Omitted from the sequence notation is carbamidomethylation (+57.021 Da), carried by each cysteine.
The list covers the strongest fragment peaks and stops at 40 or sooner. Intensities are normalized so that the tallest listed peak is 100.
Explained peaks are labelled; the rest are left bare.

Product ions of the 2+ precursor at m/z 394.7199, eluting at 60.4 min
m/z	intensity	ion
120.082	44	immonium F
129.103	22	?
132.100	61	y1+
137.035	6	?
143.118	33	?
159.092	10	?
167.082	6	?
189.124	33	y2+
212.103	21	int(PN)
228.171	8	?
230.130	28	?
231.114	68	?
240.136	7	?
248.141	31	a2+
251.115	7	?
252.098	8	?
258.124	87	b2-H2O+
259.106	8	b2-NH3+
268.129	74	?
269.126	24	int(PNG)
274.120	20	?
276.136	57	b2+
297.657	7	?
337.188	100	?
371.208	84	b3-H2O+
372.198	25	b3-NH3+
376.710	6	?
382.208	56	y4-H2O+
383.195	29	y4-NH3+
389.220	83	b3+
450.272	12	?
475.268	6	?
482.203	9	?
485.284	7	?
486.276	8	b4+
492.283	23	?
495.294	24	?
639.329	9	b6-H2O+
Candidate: QFLPNGL [98%]
Molecular formula: C37H57N9O10
Monoisotopic mass: 787.4228 Da
Error: +3.1 ppm
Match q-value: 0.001
From protein: Large ribosomal subunit protein bL35 (rpmI, Q57AE3)
Species: Brucella abortus
Stretches of unproven order: Q1-F2

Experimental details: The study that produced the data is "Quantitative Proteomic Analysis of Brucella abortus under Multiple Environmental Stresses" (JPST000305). Species of origin: Brucella abortus. Conditions of this sample: strain: 104-M; material: cells. Protease used: trypsin. Run on Q Exactive.